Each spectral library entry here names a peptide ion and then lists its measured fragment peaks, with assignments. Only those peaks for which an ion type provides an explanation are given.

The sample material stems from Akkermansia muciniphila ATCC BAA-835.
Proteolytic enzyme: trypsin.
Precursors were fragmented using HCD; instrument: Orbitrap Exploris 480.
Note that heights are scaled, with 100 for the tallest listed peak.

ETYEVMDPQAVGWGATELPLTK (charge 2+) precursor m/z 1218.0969
129.103;4.9 y1-18
136.075;24.5 imm. Y
213.087;6.4 b2-18
226.118;9.1 internal PQ
229.119;3.8 internal EV
231.095;6.6 b2
248.161;13.8 y2
265.118;5.5 internal TY
293.113;32.4 internal YE
297.157;11.9 internal PQA
312.192;5.4 internal PLT
376.151;25.3 b3-18
392.182;16.6 internal YEV
394.161;22.8 b3
396.225;14.9 internal PQAV
412.184;8.0 internal DPQA
440.287;4.0 y4-18
458.297;100.0 y4
475.185;6.2 internal EVMD
493.232;9.2 internal TYEV
495.208;9.0 a4
505.192;32.3 b4-18
523.203;55.6 b4
571.382;20.7 y5
594.276;12.0 a5
604.261;30.8 b5-18
622.272;32.2 b5
700.421;6.0 y6
735.294;5.9 b6-18
753.314;7.6 b6
784.429;13.7 y15^2+
801.479;13.1 y7
850.336;4.2 b7-18
872.511;7.8 y8
929.532;34.7 y9
1115.609;13.5 y10
1164.488;11.0 b10
1172.630;84.9 y11
1263.567;8.1 b11
1271.692;26.4 y12
1342.735;18.7 y13
1549.835;4.1 y15-18
1550.819;4.1 y15-17
1567.849;65.7 y15
1682.873;14.9 y16
1683.866;17.3 y16 13C
1813.925;9.3 y17
Assignment confidence: secure, 99%

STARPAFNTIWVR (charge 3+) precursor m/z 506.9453
120.081;24.3 imm. F
141.102;3.0 internal PA-28
159.091;6.1 imm. W
161.092;13.9 a2
169.097;3.5 internal PA
171.077;4.0 b2-18
175.119;19.0 y1
189.087;9.9 b2
198.088;2.0 internal NT-18
216.098;2.2 internal NT
222.125;5.5 y3-17^2+
257.161;3.5 y2-17
258.161;3.1 internal WV-28
262.119;1.8 internal FN
274.187;11.2 y2
286.154;1.9 internal WV
366.197;2.2 b7^2+
385.720;3.1 y6-18^2+
414.212;3.0 b8-18^2+
416.226;7.4 b4
423.216;5.7 b8^2+
443.239;5.4 y3-17
460.266;100.0 y3
464.735;5.2 b9-18^2+
473.740;7.9 b9^2+
543.300;2.0 y9-18^2+
556.323;5.2 y4-17
573.350;38.4 y4
584.314;23.6 b6
621.846;2.2 y10-17^2+
630.357;3.1 y10^2+
656.871;10.8 y11-18^2+
665.873;32.5 y11^2+
674.398;21.2 y5
703.388;7.6 a7
707.393;4.4 y12-18^2+
707.884;6.8 y12-17^2+
713.379;4.1 b7-18
716.396;6.2 y12^2+
731.383;26.2 b7
770.431;6.5 y6-18
788.442;10.4 y6
817.433;2.0 a8
845.428;22.1 b8
918.481;8.4 y7-17
928.461;9.1 b9-18
946.473;14.9 b9
1086.566;1.8 y9-17
1103.603;3.4 y9
Assignment confidence: secure, 99%